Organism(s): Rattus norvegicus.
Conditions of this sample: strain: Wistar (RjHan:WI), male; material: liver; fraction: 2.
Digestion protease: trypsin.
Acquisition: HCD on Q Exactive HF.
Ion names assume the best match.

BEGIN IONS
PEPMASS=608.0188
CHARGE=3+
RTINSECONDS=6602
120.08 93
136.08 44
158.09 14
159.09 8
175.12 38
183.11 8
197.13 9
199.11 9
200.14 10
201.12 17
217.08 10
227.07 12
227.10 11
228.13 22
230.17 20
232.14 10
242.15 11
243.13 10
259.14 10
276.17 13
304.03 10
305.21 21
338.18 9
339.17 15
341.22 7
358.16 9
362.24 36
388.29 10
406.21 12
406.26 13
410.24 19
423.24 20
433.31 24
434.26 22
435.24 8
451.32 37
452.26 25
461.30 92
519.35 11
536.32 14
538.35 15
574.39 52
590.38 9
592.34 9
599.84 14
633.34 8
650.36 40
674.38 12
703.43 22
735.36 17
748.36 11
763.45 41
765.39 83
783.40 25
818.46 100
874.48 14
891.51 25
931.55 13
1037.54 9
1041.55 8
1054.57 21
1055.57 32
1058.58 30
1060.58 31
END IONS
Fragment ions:
- 120.08: imm(F)
- 158.09: y1-NH3
- 175.12: y1
- 200.14: int. LN-CO
- 228.13: int. LN
- 242.15: int. IQ
- 243.13: int. LE
- 259.14: y2-NH3
- 276.17: y2
- 305.21: whole tag
- 341.22: int. LNL
- 358.16: int. LED
- 362.24: b1
- 406.21: y3-NH3
- 423.24: y3
- 433.31: a2
- 461.30: b2
- 536.32: y4
- 574.39: b3
- 633.34: y5-NH3
- 650.36: y5
- 703.43: b4
- 763.45: y6
- 818.46: b5
- 874.48: y7-NH3
- 891.51: y7
- 931.55: b6
Possible identities:
1) [TMTpro]-GVLEDIQLNLFTR [99%]
Molecular formula: C76[13C]7H137N19[15N]2O24
Mass error: +1.4 ppm
Intensity explained: 54%
Bonds covered: 12 of 12
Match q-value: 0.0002
Observed mass: 1821.035 Da
Residues the ladder does not order: none